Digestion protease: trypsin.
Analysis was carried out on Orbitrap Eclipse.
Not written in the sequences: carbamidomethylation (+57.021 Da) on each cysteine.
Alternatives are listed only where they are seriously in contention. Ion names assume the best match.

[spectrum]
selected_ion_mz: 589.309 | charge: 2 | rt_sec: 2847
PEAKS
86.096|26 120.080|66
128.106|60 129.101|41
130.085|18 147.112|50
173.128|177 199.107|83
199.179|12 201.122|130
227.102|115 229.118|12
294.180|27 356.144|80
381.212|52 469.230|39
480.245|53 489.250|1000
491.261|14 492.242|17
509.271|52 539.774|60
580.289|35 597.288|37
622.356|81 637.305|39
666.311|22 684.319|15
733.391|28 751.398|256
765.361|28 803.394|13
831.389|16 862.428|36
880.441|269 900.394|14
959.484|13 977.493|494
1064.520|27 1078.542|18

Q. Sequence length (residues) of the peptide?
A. It has 10 residues.

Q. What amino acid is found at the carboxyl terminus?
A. Lysine (K).

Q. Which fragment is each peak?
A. 147.112 y1 +K, 294.180 y2 +F, 381.212 y3 +S, 509.271 y4 +Q, 622.356 y5 +I, 751.398 y6 +E, 880.441 y7 +E, 977.493 y8 +P, 489.250 y8^2, 1078.542 y9 +T, 539.774 y9^2, 201.122 b2 +VT, 129.101 y1-H2O, 130.085 y1-NH3, 491.261 y4-H2O, 492.242 y4-NH3, 733.391 y6-H2O, 862.428 y7-H2O, 959.484 y8-H2O, 480.245 y8-H2O^2, 173.128 a2, 199.107 internal TP, 227.102 internal PE, 356.144 internal PEE, 469.230 internal PEEI, 597.288 internal PEEIQ, 684.319 internal PEEIQS, 86.096 imm. L/I, 120.080 imm. F

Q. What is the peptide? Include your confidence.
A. VTPEEIQSFK
Estimated confidence: 99%